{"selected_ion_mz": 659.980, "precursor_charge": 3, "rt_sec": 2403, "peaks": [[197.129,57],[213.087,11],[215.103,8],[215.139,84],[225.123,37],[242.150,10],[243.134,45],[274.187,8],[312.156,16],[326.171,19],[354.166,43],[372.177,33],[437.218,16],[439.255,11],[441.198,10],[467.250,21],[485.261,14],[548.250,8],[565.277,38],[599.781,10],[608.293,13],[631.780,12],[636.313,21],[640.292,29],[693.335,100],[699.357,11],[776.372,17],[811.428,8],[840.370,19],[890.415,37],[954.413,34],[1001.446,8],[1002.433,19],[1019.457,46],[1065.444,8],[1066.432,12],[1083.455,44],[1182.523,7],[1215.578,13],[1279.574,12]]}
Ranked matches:
1. EIELVDPVENM(ox)GAQM(diox)VR: highly likely, 90%
Formula: C81H136N22O31S2 | Theoretical neutral mass: 1976.9183 Da | Intensity explained: 93% | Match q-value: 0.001 | From protein: Chaperonin GroEL (groEL, Q8KF02) | Residues: 59-75 | Protein's organism: Chlorobaculum tepidum | Neutral mass: 1976.918 Da | Order not shown by the fragments: E1-I2, V5-D6, V16-R17
Assignments: 197.129 (PV internal); 213.087 (DP internal); 215.103 (VD internal); 215.139 (a2+); 225.123 (b2-H2O+); 243.134 (b2+); 274.187 (y2+); 312.156 (VDP internal); 326.171 (PVE internal); 354.166 (b3-H2O+); 372.177 (b3+); 437.218 (y3+); 441.198 (DPVE internal); 467.250 (b4-H2O+); 485.261 (b4+); 548.250 (y4-NH3+); 565.277 (y4+); 608.293 (y11-CH4SO++); 631.780 (y11-NH3++); 636.313 (y5+); 640.292 (y11++); 693.335 (y6+); 699.357 (b6+); 776.372 (y7-CH4SO+); 840.370 (y7+); 890.415 (y8-CH4SO+); 954.413 (y8+); 1019.457 (y9-CH4SO+); 1065.444 (y9-H2O+); 1066.432 (y9-NH3+); 1083.455 (y9+); 1182.523 (y10+); 1215.578 (y11-CH4SO+); 1279.574 (y11+)

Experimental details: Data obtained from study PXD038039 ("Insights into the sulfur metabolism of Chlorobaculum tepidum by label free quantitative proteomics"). Sample organism: Chlorobaculum tepidum TLS. The protein sample was treated with trypsin for digestion. Dissociation method: HCD.